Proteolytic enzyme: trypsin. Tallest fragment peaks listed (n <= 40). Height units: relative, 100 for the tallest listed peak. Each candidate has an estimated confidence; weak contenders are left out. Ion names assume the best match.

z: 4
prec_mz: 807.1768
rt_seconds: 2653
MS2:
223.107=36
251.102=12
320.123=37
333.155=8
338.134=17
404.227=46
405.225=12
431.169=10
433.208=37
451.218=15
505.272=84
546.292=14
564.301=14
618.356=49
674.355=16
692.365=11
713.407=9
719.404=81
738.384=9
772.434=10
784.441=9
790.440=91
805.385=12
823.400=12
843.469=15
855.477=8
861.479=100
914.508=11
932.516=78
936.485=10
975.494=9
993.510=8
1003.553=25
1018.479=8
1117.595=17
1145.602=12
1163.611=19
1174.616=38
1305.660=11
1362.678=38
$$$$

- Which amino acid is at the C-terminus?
  Residue: arginine (R).

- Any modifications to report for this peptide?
  No modifications to list.

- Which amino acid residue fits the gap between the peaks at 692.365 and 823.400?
  gap=131.035; residue=methionine (M); residue mass=131.040

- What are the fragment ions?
  404.227 is y4+; 505.272 is y5+ +T; 618.356 is y6+ +I; 719.404 is y7+ +T; 790.440 is y8+ +A; 861.479 is y9+ +A; 932.516 is y10+ +A; 1003.553 is y11+ +A; 1117.595 is y12+ +N; 1174.616 is y13+ +G; 1305.660 is y14+ +M; 1362.678 is y15+ +G; 738.384 is y16++ +I; 975.494 is y22++; 1145.602 is y26++; 251.102 is b2+ +SY; 338.134 is b3+ +S; 451.218 is b4+ +I; 564.301 is b5+ +L; 692.365 is b7+ +GA; 823.400 is b8+ +M; 936.485 is b9+ +I; 993.510 is b10+ +G; 1163.611 is b12+ +LG; 772.434 is y8-H2O+; 843.469 is y9-H2O+; 914.508 is y10-H2O+; 320.123 is b3-H2O+; 433.208 is b4-H2O+; 546.292 is b5-H2O+; 674.355 is b7-H2O+; 805.385 is b8-H2O+; 223.107 is a2+; 333.155 is int AFGG

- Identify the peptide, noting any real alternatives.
  SYSILGAMIGLGIAAFGGAIGMGNAAAATITGTAR (confident)

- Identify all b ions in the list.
  b2, b3, b4, b5, b7, b8, b9, b10 and b12.

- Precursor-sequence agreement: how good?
  The calculated m/z is 807.1744, so the error is +2.9 ppm.

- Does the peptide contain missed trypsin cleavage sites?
  Zero missed sites.